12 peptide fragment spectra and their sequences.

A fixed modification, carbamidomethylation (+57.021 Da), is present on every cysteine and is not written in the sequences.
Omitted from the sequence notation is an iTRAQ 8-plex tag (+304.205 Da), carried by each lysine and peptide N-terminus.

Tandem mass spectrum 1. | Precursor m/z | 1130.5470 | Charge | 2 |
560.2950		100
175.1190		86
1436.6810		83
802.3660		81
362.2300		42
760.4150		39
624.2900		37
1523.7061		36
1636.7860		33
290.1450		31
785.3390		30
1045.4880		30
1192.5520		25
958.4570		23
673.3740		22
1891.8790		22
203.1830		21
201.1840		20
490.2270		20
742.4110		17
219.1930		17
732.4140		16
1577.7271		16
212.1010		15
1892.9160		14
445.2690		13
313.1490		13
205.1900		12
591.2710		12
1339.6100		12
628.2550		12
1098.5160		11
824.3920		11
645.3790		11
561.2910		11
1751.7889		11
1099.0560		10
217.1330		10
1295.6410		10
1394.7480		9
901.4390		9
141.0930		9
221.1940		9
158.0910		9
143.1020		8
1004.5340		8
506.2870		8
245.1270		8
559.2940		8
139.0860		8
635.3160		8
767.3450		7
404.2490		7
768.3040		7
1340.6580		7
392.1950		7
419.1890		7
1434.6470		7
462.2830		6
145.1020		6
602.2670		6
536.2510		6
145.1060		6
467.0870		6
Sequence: GM[Oxidation]DLSPFFSGVPNTAEDR
Confidence in the match: 99%
Other possibilities: nothing close
PTMs: oxidation on M2 | Theoretical neutral mass: 2259.0785 Da | Precursor error: +0.4 ppm | Cleavages seen: 16 of 17 | Precursor neutral mass: 2259.079 Da | Order taken from the database: P12-N13
Fragment assignments:
- y1-NH3, 158.0910
- y1, 175.1190
- int PN, 212.1010
- int PF-CO, 217.1330
- int PF, 245.1270
- y2, 290.1450
- int PNT, 313.1490
- b1, 362.2300
- int PFF, 392.1950
- y3, 419.1890
- b2-CH4SO, 445.2690
- y4, 490.2270
- int PFFSG, 536.2510
- b3-CH4SO, 560.2950
- y5, 591.2710
- b3, 624.2900
- int PNTAED, 628.2550
- int PFFSGV, 635.3160
- b5-CH4SO, 760.4150
- y7-NH3, 785.3390
- y7, 802.3660
- y8, 901.4390
- y9, 958.4570
- b7-CH4SO, 1004.5340
- y10, 1045.4880
- y11, 1192.5520
- y12, 1339.6100
- y13, 1436.6810
- y14, 1523.7061
- y15, 1636.7860
- y16, 1751.7889

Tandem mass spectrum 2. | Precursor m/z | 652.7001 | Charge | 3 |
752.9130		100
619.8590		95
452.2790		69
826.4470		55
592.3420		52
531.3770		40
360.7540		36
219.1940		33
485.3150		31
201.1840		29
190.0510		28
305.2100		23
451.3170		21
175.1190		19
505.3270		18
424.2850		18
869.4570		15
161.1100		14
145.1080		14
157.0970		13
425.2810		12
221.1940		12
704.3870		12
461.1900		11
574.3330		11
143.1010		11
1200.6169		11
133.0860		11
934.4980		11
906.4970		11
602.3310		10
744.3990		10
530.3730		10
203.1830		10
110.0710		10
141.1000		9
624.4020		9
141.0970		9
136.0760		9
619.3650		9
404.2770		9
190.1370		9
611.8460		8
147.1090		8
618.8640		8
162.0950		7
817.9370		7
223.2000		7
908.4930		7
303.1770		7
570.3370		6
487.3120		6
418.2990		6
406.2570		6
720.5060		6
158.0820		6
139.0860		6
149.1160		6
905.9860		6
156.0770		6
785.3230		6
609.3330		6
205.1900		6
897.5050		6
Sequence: FPGQLNCDLRK
Confidence in the match: 95%
Other possibilities: nothing close
PTMs: only the fixed ones | Theoretical neutral mass: 1955.0872 Da | Precursor error: -4.5 ppm | Cleavages seen: 5 of 10 | Precursor neutral mass: 1955.078 Da | Order taken from the database: G3-Q4, L5-D8, L9-R10
Fragment assignments:
- intact tag, 305.2100
- y3++, 360.7540
- a1, 424.2850
- y1, 451.3170
- b1, 452.2790
- y7++, 611.8460
- y9++, 704.3870
- y3, 720.5060
- y10++, 752.9130

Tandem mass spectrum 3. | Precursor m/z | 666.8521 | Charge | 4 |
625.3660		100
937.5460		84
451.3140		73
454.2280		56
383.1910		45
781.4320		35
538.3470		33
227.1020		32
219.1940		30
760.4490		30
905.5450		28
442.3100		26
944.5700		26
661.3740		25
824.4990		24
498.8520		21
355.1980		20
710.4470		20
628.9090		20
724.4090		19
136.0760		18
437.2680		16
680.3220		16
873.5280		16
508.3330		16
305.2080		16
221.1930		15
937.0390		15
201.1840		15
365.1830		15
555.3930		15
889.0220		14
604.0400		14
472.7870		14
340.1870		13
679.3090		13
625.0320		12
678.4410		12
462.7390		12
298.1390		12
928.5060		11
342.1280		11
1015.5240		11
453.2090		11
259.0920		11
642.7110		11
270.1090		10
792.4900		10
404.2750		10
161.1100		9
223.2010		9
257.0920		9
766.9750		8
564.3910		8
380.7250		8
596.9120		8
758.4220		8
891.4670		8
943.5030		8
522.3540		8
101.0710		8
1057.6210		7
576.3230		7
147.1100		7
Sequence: AIGDVLAFSAGDEVSFGGESK
Confidence in the match: 99%
Other possibilities: nothing close
PTMs: only the fixed ones | Theoretical neutral mass: 2663.3904 Da | Precursor error: -4.2 ppm | Cleavages seen: 10 of 20 | Precursor neutral mass: 2663.379 Da | Order taken from the database: A1-D4, F8-V14, G18-E19
Fragment assignments:
- intact tag, 305.2080
- y1, 451.3140
- y2, 538.3470
- b4, 661.3740
- y4, 724.4090
- b5, 760.4490
- y5, 781.4320
- b6, 873.5280
- y6, 928.5060
- b7, 944.5700
- y7, 1015.5240

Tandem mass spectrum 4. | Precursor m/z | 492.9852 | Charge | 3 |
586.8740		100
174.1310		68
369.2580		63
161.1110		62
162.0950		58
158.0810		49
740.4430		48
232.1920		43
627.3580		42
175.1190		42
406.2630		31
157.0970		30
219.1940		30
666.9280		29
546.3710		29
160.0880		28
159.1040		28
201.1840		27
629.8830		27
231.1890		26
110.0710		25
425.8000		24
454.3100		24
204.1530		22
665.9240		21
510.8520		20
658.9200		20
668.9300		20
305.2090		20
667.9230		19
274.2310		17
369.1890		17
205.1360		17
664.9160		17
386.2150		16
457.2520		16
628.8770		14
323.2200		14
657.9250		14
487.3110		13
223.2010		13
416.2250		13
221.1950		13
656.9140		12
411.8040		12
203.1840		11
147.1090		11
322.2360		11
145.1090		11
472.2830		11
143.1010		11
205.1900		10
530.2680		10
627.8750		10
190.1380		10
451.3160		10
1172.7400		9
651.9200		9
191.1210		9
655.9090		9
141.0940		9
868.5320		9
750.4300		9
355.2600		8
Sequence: KLGLAPNR
Confidence in the match: 99%
Other possibilities: nothing close
PTMs: only the fixed ones | Theoretical neutral mass: 1475.9398 Da | Precursor error: -4.0 ppm | Cleavages seen: 6 of 7 | Precursor neutral mass: 1475.934 Da | Order taken from the database: P6-N7
Fragment assignments:
- y1, 175.1190
- y3-NH3, 369.1890
- b1++, 369.2580
- y3, 386.2150
- b2++, 425.8000
- b3++, 454.3100
- y4, 457.2520
- parent-NH3+++, 487.3110
- b4++, 510.8520
- b5++, 546.3710
- y6, 627.3580
- b7++, 651.9200
- y7, 740.4430

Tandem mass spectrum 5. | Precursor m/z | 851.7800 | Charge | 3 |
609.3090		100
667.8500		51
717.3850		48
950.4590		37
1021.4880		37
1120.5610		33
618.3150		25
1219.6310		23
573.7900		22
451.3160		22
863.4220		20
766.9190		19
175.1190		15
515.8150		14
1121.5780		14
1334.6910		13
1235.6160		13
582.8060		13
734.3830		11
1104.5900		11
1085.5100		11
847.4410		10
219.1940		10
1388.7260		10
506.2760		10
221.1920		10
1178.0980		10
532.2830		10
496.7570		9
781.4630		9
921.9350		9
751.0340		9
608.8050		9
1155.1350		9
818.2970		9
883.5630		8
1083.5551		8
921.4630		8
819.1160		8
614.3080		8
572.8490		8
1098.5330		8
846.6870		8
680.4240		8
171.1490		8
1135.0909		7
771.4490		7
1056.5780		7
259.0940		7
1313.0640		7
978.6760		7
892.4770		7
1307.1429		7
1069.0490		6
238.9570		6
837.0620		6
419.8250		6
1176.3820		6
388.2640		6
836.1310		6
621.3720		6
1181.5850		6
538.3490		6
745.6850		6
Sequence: EICEGVATAVVVASEDLM[Oxidation]LAR
Confidence in the match: 90%
Other possibilities: nothing close
PTMs: oxidation on M18 | Theoretical neutral mass: 2552.3133 Da | Precursor error: +1.9 ppm | Cleavages seen: 9 of 20 | Precursor neutral mass: 2552.318 Da | Order taken from the database: E1-A9, D16-L17, M18-A20
Fragment assignments:
- y1, 175.1190
- y4, 506.2760
- y6, 734.3830
- y7, 863.4220
- y8, 950.4590
- y9, 1021.4880
- y10, 1120.5610
- y11, 1219.6310
- b9, 1235.6160
- b10, 1334.6910

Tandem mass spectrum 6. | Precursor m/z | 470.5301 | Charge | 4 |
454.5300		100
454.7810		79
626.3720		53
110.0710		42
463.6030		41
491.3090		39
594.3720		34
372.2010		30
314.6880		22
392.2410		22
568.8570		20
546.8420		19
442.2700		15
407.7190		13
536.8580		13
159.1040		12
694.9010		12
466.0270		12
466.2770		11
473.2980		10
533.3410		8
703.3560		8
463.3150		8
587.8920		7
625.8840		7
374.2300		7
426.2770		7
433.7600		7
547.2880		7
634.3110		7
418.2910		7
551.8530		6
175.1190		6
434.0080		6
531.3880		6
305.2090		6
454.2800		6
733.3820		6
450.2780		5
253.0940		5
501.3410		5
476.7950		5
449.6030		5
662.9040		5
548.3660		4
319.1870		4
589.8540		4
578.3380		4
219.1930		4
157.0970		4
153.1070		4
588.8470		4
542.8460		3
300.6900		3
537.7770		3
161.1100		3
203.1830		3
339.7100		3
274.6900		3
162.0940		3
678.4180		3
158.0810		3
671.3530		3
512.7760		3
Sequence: SVHDALM[Oxidation]VVKR
Confidence in the match: 99%
Other possibilities: nothing close
PTMs: oxidation on M7 | Theoretical neutral mass: 1878.0971 Da | Precursor error: -3.1 ppm | Cleavages seen: 8 of 10 | Precursor neutral mass: 1878.091 Da | Order taken from the database: V8-K10
Fragment assignments:
- immonium H, 110.0710
- y1, 175.1190
- int HD, 253.0940
- intact tag, 305.2090
- b3++, 314.6880
- b4++, 372.2010
- b1, 392.2410
- b5++, 407.7190
- parent-CH4SO++++, 454.5300
- parent-CH4SO++++ 13C, 454.7810
- a2, 463.3150
- y9+++, 463.6030
- parent-H2O++++, 466.0270
- parent-NH3++++, 466.2770
- b2-H2O, 473.2980
- y5++, 476.7950
- b2, 491.3090
- y6-CH4SO++, 501.3410
- y6++, 533.3410
- y7-CH4SO++, 536.8580
- b7++, 537.7770
- y7++, 568.8570
- y8-CH4SO++, 594.3720
- y8++, 626.3720
- y9-CH4SO++, 662.9040
- y9++, 694.9010

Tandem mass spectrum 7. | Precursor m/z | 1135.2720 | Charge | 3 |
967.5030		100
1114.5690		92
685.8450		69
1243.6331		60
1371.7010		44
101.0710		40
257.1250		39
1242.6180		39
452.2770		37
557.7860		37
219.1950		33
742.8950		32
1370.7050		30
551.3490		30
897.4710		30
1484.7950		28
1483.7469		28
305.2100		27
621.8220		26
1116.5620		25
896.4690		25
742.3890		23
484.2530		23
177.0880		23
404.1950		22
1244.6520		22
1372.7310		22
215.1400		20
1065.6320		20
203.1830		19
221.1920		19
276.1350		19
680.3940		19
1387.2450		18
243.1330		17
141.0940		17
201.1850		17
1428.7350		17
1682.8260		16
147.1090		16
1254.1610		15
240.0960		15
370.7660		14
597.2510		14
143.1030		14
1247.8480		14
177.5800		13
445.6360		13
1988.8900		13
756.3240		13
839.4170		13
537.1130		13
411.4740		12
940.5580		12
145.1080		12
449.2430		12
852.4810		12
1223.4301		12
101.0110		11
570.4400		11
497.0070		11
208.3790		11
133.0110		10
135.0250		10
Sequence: FVETDAFQQLLENEEQLKTLLESA
Confidence in the match: 90%
Other possibilities: nothing close
PTMs: only the fixed ones | Theoretical neutral mass: 3402.8020 Da | Precursor error: -2.3 ppm | Cleavages seen: 11 of 23 | Precursor neutral mass: 3402.794 Da | Order taken from the database: T4-D5, L11-L17, K18-E22, S23-A24
Fragment assignments:
- immonium Q, 101.0710
- y2, 177.0880
- intact tag, 305.2100
- int FQQ, 404.1950
- b1, 452.2770
- b2, 551.3490
- b3, 680.3940
- b5, 896.4690
- b6, 967.5030
- y7, 1065.6320
- b7, 1114.5690
- b8, 1242.6180
- b9, 1370.7050
- b9 13C, 1371.7010
- b10, 1483.7469
- b20-NH3++, 1484.7950

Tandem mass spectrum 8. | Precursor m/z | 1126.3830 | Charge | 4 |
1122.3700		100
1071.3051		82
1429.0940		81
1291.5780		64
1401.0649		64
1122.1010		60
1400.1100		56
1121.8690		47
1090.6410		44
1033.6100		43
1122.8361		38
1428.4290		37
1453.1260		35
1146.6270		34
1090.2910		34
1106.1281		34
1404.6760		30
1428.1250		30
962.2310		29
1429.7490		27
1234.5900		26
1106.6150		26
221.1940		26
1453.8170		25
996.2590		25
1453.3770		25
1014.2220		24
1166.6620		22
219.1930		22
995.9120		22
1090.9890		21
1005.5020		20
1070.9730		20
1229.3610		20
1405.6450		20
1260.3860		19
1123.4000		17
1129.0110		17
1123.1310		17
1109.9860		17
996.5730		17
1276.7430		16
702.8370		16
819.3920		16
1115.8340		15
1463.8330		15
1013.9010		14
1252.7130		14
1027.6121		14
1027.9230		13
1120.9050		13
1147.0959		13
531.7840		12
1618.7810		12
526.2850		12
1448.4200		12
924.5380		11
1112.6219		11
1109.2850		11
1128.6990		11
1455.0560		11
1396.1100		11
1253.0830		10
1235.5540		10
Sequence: GTFDLVNILADLSKDKGAITIIGGGDSVAATEQSGR
Confidence in the match: 90%
Other possibilities: nothing close
PTMs: only the fixed ones | Theoretical neutral mass: 4501.4796 Da | Precursor error: +5.2 ppm | Cleavages seen: 9 of 35 | Precursor neutral mass: 4501.503 Da | Order taken from the database: G1-D11, L12-D15, K16-A18, G23-D26, S27-V28, A29-R36
Fragment assignments:
- y15++, 702.8370
- y8, 819.3920
- b18+++, 924.5380
- b19+++, 962.2310
- b20+++, 995.9120
- y10, 1005.5020
- y25+++, 1013.9010
- b21+++, 1033.6100
- b22+++, 1071.3051
- b15++, 1106.1281
- parent-H2O++++, 1121.8690
- parent-NH3++++, 1122.1010
- y21++, 1146.6270
- b26+++, 1166.6620
- y14, 1291.5780
- y15, 1404.6760
- y17, 1618.7810

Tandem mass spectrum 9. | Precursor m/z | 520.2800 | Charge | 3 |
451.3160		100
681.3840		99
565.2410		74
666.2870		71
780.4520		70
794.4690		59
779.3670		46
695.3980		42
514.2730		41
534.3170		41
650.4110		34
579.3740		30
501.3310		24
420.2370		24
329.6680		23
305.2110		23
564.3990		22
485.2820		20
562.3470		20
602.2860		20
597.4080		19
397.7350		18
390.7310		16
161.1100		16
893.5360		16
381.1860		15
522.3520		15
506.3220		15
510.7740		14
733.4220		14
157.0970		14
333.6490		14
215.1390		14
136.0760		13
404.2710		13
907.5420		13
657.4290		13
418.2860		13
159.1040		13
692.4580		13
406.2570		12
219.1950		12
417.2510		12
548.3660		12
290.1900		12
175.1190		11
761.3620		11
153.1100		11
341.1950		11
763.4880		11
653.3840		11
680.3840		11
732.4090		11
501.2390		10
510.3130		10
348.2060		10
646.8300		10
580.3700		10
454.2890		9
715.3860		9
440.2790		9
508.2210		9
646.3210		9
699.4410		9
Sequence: TGAFVLTGAM[Oxidation]DR
Confidence in the match: 99%
Other possibilities: nothing close
PTMs: oxidation on M10 | Theoretical neutral mass: 1557.8128 Da | Precursor error: +3.5 ppm | Cleavages seen: 8 of 11 | Precursor neutral mass: 1557.818 Da | Order taken from the database: G2-A3, A9-D11
Fragment assignments:
- y1, 175.1190
- intact tag, 305.2110
- y6++, 333.6490
- y7-H2O++, 381.1860
- b1, 406.2570
- y5-CH4SO, 501.2390
- a3, 506.3220
- y4, 508.2210
- parent-H2O+++, 514.2730
- b3, 534.3170
- y5, 565.2410
- y6-CH4SO, 602.2860
- y6, 666.2870
- b4, 681.3840
- y7-H2O, 761.3620
- y7, 779.3670
- b5, 780.4520
- b6, 893.5360

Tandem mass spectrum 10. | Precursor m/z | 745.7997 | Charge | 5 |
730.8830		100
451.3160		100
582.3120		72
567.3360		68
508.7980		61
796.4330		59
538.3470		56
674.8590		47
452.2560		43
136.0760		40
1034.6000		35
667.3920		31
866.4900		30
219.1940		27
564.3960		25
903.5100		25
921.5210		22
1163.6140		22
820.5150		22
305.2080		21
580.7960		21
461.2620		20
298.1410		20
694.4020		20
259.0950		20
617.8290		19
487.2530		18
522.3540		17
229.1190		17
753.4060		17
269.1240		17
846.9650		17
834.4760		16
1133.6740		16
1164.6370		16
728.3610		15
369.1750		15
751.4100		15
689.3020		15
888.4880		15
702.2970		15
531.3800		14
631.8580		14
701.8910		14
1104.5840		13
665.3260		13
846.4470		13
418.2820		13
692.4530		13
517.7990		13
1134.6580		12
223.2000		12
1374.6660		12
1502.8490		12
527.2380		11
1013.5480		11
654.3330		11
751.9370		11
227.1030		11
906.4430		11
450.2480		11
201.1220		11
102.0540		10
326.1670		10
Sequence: VTETVSLVEASVPFLETSAPEAPGGGVEESK
Confidence in the match: 90%
Other possibilities: nothing close
PTMs: only the fixed ones | Theoretical neutral mass: 3723.9556 Da | Precursor error: +1.8 ppm | Cleavages seen: 11 of 30 | Precursor neutral mass: 3723.962 Da | Order taken from the database: V1-V5, E9-A19, P20-E21, P23-V27
Fragment assignments:
- immonium E, 102.0540
- int PGGG, 269.1240
- int APE, 298.1410
- int APEA, 369.1750
- y1, 451.3160
- int PFLE, 487.2530
- y2, 538.3470
- y9++, 582.3120
- y10++, 617.8290
- y3, 667.3920
- y12++, 730.8830
- y4, 796.4330
- b5, 834.4760
- b6-H2O, 903.5100
- b6, 921.5210
- b7, 1034.6000
- b8, 1133.6740
- y9, 1163.6140

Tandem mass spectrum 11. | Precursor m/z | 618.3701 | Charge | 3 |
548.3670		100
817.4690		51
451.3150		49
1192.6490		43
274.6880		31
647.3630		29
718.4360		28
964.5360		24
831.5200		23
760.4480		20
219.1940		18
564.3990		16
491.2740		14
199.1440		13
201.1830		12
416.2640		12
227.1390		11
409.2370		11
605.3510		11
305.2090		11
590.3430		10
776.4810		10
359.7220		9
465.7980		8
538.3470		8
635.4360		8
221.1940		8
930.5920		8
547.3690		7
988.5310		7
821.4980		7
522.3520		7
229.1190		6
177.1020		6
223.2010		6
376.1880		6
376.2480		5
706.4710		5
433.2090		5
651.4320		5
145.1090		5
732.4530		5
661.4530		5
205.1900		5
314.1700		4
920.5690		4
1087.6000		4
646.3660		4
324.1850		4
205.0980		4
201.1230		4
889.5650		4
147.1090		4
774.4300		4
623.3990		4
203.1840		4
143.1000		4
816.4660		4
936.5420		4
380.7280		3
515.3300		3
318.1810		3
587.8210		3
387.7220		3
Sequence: ADVGLGFLDIPK
Confidence in the match: 99%
Other possibilities: nothing close
PTMs: only the fixed ones | Theoretical neutral mass: 1852.0920 Da | Precursor error: -1.9 ppm | Cleavages seen: 11 of 11 | Precursor neutral mass: 1852.088 Da | Order taken from the database: none
Fragment assignments:
- int GF-CO, 177.1020
- int LD-CO, 201.1230
- int GF, 205.0980
- int LD, 229.1190
- y2++, 274.6880
- intact tag, 305.2090
- int LGF, 318.1810
- int FLD, 376.1880
- b1, 376.2480
- int GFLD, 433.2090
- y1, 451.3150
- b2, 491.2740
- y2, 548.3670
- b3, 590.3430
- b4, 647.3630
- y3, 661.4530
- a5, 732.4530
- b5, 760.4480
- y4, 776.4810
- b6, 817.4690
- y5, 889.5650
- a7, 936.5420
- b7, 964.5360
- b9, 1192.6490

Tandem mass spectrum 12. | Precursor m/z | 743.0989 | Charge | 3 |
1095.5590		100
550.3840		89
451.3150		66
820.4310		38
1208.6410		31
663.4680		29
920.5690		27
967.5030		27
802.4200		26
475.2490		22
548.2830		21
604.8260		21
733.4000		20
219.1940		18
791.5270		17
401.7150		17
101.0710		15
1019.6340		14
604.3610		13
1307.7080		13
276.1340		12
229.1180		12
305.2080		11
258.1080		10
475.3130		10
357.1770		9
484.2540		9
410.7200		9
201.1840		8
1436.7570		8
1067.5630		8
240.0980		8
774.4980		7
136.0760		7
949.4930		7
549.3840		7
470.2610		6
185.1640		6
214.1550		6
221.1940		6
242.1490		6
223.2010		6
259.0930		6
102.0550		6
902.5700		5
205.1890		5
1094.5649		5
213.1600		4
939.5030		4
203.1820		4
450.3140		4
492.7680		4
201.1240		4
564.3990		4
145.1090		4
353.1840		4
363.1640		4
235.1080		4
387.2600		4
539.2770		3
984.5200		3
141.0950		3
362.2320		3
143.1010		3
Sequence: GLEESFQIVEQIVK
Confidence in the match: 99%
Other possibilities: nothing close
PTMs: only the fixed ones | Theoretical neutral mass: 2226.2721 Da | Precursor error: +1.2 ppm | Cleavages seen: 13 of 13 | Precursor neutral mass: 2226.275 Da | Order taken from the database: none
Fragment assignments:
- immonium Q, 101.0710
- immonium E, 102.0550
- int IV-CO, 185.1640
- int VE-CO, 201.1240
- int IV, 213.1600
- int QI-CO, 214.1550
- int VE, 229.1180
- int SF, 235.1080
- int EQ-H2O, 240.0980
- int QI, 242.1490
- int EQ, 258.1080
- int EE, 259.0930
- int FQ, 276.1340
- int VEQ, 357.1770
- b1, 362.2320
- int SFQ, 363.1640
- y1, 451.3150
- int QIVE, 470.2610
- b2, 475.3130
- y2, 550.3840
- b3, 604.3610
- y3, 663.4680
- b4, 733.4000
- y4-NH3, 774.4980
- y4, 791.5270
- b5-H2O, 802.4200
- b5, 820.4310
- y5, 920.5690
- a6, 939.5030
- b6-H2O, 949.4930
- b6, 967.5030
- y6, 1019.6340
- a7, 1067.5630
- b7, 1095.5590
- b8, 1208.6410
- b9, 1307.7080
- b10, 1436.7570

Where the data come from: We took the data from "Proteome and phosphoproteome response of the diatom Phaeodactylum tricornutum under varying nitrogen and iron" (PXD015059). Material from Phaeodactylum tricornutum was analysed. Proteolysis was carried out with trypsin. Instrument | LTQ Orbitrap Velos.